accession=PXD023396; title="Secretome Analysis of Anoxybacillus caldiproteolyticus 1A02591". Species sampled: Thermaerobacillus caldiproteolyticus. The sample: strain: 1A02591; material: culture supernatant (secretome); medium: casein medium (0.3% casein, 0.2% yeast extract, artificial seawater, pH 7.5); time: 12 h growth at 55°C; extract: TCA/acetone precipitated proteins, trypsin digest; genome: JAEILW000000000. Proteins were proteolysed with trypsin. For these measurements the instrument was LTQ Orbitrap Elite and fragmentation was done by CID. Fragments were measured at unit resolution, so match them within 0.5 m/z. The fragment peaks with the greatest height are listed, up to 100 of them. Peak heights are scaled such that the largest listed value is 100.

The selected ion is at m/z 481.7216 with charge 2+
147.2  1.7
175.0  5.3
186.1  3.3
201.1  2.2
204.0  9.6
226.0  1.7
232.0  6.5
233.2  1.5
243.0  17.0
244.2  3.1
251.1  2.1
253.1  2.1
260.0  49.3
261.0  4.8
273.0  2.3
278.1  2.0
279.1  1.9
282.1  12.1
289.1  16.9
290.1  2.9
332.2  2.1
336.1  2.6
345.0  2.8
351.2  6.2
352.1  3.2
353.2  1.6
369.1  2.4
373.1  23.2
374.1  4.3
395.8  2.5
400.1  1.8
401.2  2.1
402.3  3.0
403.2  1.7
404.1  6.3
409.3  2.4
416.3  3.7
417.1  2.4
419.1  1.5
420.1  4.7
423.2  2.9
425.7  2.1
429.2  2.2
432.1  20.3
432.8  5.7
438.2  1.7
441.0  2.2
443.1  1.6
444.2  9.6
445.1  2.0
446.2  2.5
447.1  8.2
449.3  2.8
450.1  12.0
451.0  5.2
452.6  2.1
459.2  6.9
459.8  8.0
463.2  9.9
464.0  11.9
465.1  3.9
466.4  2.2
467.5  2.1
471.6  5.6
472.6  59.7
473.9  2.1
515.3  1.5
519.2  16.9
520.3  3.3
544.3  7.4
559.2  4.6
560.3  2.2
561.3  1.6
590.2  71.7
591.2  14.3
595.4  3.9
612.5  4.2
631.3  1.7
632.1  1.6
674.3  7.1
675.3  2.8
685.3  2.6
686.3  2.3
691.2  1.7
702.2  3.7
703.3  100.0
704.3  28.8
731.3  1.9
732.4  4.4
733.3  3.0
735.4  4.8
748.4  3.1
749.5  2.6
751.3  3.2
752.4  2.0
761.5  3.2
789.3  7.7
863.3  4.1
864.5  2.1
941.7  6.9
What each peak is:
175.0	y1
289.1	y2
404.1	y3
519.2	y4
590.2	y5
703.3	y6
863.3	y7
432.1	y7^2
260.0	b2
373.1	b3
444.2	b4
559.2	b5
674.3	b6
685.3	y6-H2O
243.0	b2-NH3
232.0	a2
472.6	parent-H2O^2
374.1	b3+i
445.1	b4+i
520.3	y4+i
560.3	b5+i
591.2	y5+i
675.3	b6+i
704.3	y6+i
Rank 1: VC(+57.02)IADDNR
Match confidence: 99%
Other candidates: -
Mods: carbamidomethylation on C2
Chemical formula: C37H63N13O15S
Calculated monoisotopic mass: 961.4287 Da
Matched intensity: 63%
Backbone bonds with an ion: 7 of 7
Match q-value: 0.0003
Precursor neutral mass: 961.429 Da
Order not fixed by the main ion series: none